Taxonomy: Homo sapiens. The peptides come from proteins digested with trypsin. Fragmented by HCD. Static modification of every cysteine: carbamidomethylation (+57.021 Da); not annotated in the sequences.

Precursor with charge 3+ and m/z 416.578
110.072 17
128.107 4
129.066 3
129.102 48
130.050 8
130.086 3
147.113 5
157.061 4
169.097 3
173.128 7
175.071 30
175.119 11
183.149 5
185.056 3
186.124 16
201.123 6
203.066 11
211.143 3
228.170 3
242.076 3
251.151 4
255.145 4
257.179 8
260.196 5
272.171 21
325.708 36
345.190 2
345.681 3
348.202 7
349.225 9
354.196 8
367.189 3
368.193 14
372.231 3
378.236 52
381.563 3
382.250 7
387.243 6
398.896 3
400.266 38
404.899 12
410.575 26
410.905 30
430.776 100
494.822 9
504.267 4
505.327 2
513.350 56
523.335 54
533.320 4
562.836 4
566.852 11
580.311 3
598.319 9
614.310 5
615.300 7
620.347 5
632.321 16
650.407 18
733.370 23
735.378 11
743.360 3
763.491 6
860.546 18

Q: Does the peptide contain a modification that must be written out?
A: No, none to report.

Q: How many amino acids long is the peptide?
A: Residues: 11.

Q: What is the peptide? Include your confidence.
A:
1) DSGKPLHIKPR	0.99

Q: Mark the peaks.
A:
m/z 110.072: imm(H)
m/z 175.071: a2
m/z 175.119: y1
m/z 183.149: internal-PL-CO
m/z 185.056: b2-H2O
m/z 186.124: internal-GK
m/z 203.066: b2
m/z 211.143: internal-PL
m/z 242.076: b3-H2O
m/z 251.151: internal-LH
m/z 255.145: y2-NH3
m/z 257.179: y4 2+
m/z 272.171: y2
m/z 325.708: y5 2+
m/z 348.202: internal-PLH
m/z 349.225: y9 3+
m/z 368.193: b7 2+
m/z 378.236: y10 3+
m/z 382.250: y6 2+
m/z 400.266: y3
m/z 410.575: parent-H2O 3+
m/z 410.905: parent-NH3 3+
m/z 430.776: y7 2+
m/z 494.822: y8 2+
m/z 513.350: y4
m/z 523.335: y9 2+
m/z 566.852: y10 2+
m/z 580.311: b6-H2O
m/z 598.319: b6
m/z 650.407: y5
m/z 735.378: b7
m/z 763.491: y6
m/z 860.546: y7